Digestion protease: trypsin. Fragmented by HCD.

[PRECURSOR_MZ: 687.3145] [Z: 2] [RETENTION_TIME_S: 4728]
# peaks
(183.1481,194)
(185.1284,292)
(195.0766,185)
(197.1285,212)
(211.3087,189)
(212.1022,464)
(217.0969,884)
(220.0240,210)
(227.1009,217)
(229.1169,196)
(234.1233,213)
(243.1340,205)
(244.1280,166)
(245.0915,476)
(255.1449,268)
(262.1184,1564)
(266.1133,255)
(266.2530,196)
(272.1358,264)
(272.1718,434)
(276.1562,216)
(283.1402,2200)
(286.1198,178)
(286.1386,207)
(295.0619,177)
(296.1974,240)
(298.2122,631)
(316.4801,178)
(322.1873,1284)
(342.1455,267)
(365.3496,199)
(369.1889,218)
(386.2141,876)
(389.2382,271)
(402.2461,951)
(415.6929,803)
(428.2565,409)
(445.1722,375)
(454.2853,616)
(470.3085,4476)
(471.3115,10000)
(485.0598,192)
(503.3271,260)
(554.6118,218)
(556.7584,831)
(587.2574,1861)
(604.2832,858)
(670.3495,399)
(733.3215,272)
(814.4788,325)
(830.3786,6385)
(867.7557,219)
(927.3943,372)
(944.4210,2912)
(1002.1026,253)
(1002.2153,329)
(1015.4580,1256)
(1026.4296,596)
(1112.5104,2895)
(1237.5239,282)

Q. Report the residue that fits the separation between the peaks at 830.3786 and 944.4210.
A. The residue matching the gap of 114.0424 is asparagine (N), residue mass 114.0429.

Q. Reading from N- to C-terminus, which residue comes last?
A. Arginine, written R.

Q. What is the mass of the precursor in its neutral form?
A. 1372.614 Da. Working: subtract the proton mass 1.00728 from the m/z, then multiply by 2.

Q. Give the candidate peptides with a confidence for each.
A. FNPANPEW(diox)PNR - 0.90

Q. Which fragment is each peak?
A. 212.1022 (int NP) | 227.1009 (int PE) | 234.1233 (a2) | 245.0915 (b2-NH3) | 262.1184 (b2) | 272.1358 (y2-NH3) | 283.1402 (int NPA) | 342.1455 (b3-NH3) | 369.1889 (y3-NH3) | 386.2141 (y3) | 415.6929 (y6++) | 445.1722 (int PEW(diox)) | 556.7584 (y9++) | 587.2574 (y4-NH3) | 604.2832 (y4) | 733.3215 (y5) | 830.3786 (y6) | 927.3943 (y7-NH3) | 944.4210 (y7) | 1015.4580 (y8) | 1112.5104 (y9)